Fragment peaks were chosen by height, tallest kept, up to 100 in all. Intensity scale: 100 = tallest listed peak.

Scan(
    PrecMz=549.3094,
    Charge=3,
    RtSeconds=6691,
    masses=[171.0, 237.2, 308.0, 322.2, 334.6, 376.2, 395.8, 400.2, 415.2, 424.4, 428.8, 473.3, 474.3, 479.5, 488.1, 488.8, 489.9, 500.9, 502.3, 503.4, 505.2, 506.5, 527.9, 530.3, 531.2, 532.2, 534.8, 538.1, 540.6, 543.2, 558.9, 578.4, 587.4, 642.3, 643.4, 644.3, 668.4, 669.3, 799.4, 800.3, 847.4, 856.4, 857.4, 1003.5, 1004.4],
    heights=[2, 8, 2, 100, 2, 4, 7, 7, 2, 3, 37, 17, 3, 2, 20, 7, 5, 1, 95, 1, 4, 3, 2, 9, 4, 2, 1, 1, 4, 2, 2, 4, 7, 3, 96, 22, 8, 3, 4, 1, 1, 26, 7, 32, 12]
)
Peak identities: y1 +K[TMT6plex] at 376.2 | y2 +P at 473.3 | y2++ at 237.2 | y3 +G at 530.3 | y4 +P[Oxidation] at 643.4 | y4++ at 322.2 | y5++ +F at 395.8 | y6 +G at 847.4 | y6++ at 424.4 | b2 +[TMT6plex]-GQ at 415.2 | b5 +PGV at 668.4 | b6 +M at 799.4 | b6++ at 400.2 | b7 +G at 856.4 | b7++ at 428.8 | b8 +F at 1003.5 | b8++ at 502.3 | b10++ +P[Oxidation]G at 587.4 | b10-H2O++ at 578.4 | y2 isotope at 474.3 | y3 isotope at 531.2 | y4 isotope at 644.3 | b5 isotope at 669.3 | b6 isotope at 800.3 | b7 isotope at 857.4 | b8 isotope at 1004.4
Best candidate: [TMT6plex]-GQPGVMGFP[Oxidation]GPK[TMT6plex] 0.90
Mods: a TMT 6/10/11-plex tag on the N-terminus, oxidation on P9 and a TMT 6/10/11-plex tag on K12
Elemental formula: C69[13C]8H122N16[15N]2O19S
Precursor error: +0.0 ppm
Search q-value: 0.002
Measured neutral mass: 1644.906 Da

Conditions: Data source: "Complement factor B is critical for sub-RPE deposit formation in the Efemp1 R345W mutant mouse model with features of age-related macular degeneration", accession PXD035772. The sample was taken from Mus musculus. Peptides were produced with trypsin as the protease. How were the spectra acquired? On Orbitrap Fusion Lumos, using CID. Fragment tolerance: 0.5 m/z.